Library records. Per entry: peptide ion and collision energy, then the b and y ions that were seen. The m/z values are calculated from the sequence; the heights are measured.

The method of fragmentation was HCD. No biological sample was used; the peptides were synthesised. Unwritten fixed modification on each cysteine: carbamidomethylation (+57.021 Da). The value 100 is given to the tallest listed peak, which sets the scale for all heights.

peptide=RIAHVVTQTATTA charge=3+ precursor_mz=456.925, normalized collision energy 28
191.103 100 y2
239.648 30 b4++
289.182 46 b5++
292.150 9 y3
338.716 22 b6++
341.230 7 b3
389.240 17 b7++
453.269 63 b8++
478.288 67 b4
503.793 83 b9++
539.312 41 b10++
577.357 26 b5
589.836 19 b11++
676.425 41 b6
777.473 15 b7
905.532 6 b8

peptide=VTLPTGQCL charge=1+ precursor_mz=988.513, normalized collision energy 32
201.123 3 b2
292.133 33 y2
420.191 3 y3
477.213 5 y4
578.260 7 y5
675.313 100 y6
697.388 3 b7
788.397 15 y7

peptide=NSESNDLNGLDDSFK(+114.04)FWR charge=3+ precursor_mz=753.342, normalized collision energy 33
175.119 44 y1
202.082 67 b2
331.125 29 b3
361.198 58 y2
375.706 5 y4++
418.157 6 b4
449.240 8 y5++
492.756 6 y6++
508.267 100 y3
550.270 4 y7++
607.783 6 y8++
647.227 10 b6
664.325 4 y9++
692.836 11 y10++
749.857 11 y11++
750.405 49 y4
760.311 2 b7
806.399 4 y12++
863.913 3 y13++
897.473 31 y5
931.375 4 b9
964.450 3 y15++
984.505 43 y6
1099.532 43 y7
1214.559 81 y8
1327.643 14 y9
1384.664 40 y10
1498.707 30 y11
1611.791 3 y12
1726.818 1 y13

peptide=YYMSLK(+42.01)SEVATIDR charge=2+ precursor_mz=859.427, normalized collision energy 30
175.119 16 y1
290.146 10 y2
327.134 67 b2
403.230 8 y3
458.174 7 b3
504.278 18 y4
530.785 5 y9++
545.206 8 b4
575.315 29 y5
587.327 6 y10++
630.843 2 y11++
658.291 3 b5
674.383 19 y6
696.364 5 y12++
803.426 24 y7
828.396 3 b6
890.458 100 y8
1060.563 79 y9
1173.647 27 y10
1260.679 62 y11
1391.720 28 y12

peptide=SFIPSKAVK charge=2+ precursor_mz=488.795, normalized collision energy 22
147.113 4 y1
235.108 51 b2
315.203 4 y6++
348.192 21 b3
371.745 21 y7++
629.398 100 y6
742.482 17 y7
830.477 4 b8

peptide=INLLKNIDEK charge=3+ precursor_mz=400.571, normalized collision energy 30
147.113 47 y1
228.134 8 b2
252.637 2 y4++
276.155 100 y2
291.702 1 b5++
341.218 2 b3
373.706 6 y6++
391.182 79 y3
430.248 15 y7++
486.790 11 y8++
504.266 32 y4
543.811 11 y9++
582.397 5 b5
618.309 91 y5
696.440 5 b6
746.404 14 y6
859.488 11 y7
972.572 3 y8